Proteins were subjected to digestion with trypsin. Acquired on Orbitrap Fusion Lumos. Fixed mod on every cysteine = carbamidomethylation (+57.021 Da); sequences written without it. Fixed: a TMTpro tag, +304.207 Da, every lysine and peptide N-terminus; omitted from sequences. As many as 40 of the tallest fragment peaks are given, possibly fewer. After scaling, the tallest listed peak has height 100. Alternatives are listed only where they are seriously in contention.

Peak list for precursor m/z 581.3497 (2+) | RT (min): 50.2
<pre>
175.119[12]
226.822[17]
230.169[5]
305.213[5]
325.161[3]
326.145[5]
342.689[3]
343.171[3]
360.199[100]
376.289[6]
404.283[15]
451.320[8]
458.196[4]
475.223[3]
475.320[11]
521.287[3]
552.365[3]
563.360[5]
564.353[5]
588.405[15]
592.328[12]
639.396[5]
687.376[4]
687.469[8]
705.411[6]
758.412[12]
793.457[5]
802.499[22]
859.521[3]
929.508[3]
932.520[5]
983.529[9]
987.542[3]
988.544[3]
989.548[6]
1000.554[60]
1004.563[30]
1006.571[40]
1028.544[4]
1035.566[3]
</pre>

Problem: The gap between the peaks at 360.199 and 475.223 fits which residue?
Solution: The residue matching the gap of 115.024 is aspartate (D), residue mass 115.027.

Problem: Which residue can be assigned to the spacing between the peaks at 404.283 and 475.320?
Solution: Here the gap is 71.037, a match for alanine (A) with its residue mass of 71.037.

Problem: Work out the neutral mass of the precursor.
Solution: 1160.685 Da, calculated as (m/z − 1.00728) × 2.

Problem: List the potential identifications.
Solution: VALVDGQR (prob. 99%)

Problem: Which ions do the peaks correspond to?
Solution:
y3	360.199
b5	802.499
b3	588.405
b1	404.283
y7	758.412
y1	175.119
b2	475.320
b4	687.469
a1	376.289
whole tag	305.213
y6	687.376
y4-NH3	458.196
y3-NH3	343.171
y4	475.223
b6	859.521

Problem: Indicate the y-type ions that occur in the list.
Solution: y1, y3, y4, y6 and y7.

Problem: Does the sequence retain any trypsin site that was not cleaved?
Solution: No, none.